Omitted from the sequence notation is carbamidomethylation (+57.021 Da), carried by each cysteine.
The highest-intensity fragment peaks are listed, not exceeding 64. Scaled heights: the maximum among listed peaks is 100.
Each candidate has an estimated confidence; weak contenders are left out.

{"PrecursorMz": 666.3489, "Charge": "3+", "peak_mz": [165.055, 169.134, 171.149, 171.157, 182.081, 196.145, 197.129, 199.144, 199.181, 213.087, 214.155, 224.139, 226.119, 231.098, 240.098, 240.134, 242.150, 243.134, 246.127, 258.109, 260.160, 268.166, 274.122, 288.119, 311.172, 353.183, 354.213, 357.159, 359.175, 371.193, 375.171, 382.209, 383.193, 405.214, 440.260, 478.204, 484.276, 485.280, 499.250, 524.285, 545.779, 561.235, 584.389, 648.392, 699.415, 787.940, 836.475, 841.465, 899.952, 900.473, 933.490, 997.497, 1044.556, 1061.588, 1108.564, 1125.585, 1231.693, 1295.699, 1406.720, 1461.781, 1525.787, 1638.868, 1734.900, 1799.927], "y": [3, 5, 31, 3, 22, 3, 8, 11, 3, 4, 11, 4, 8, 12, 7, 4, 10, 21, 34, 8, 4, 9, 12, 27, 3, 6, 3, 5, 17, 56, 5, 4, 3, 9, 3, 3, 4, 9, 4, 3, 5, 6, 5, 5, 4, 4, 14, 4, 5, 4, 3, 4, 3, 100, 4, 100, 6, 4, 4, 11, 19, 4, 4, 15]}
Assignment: VVCITEGIPQHDM(ox)VRVK (very high, 99%)
Modifications: oxidation on M13
Chemical formula: C85H145N25O26S2
Monoisotopic mass: 1996.0234 Da
Bond coverage: 8 of 16
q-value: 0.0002
Protein match: Succinate--CoA ligase [ADP/GDP-forming] subunit alpha, mitochondrial (sucl-1, P53596)
Location: 118-134
Assigned peaks:
a2 171.149
b2 199.144
internal GIP 268.166
internal TEG 288.119
internal CIT-18 357.159
b3 359.175
internal CIT 375.171
y6^2 382.209
internal PQHD 478.204
y5-64 584.389
y5 648.392
y6-64 699.415
y7-64 836.475
y15^2 899.952
y7 900.473
y9-64 1061.588
y9-17 1108.564
y9 1125.585
y11-64 1231.693
y11 1295.699
y12-18 1406.720
y13-64 1461.781
y13 1525.787
y14 1638.868
y15-64 1734.900

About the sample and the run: The sample was obtained from Caenorhabditis elegans. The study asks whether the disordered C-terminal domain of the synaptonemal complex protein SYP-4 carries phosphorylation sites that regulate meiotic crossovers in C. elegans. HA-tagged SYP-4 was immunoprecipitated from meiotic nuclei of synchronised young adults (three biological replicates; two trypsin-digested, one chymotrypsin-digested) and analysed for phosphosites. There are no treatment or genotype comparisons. Conditions of this sample: strain: syp-4::ha(ie29); gfp::cosa-1(meIs8); genotype: HA-tagged SYP-4, GFP-tagged COSA-1; material: meiotic nuclei from germline; time: young adult (48 hours after L1); medium: peptone-enriched nematode growth medium with E. coli OP50; treatment: bait: anti-HA antibody (SYP-4::HA); extract: anti-HA immunoprecipitation, in-gel digestion. Cleavage enzyme: chymotrypsin.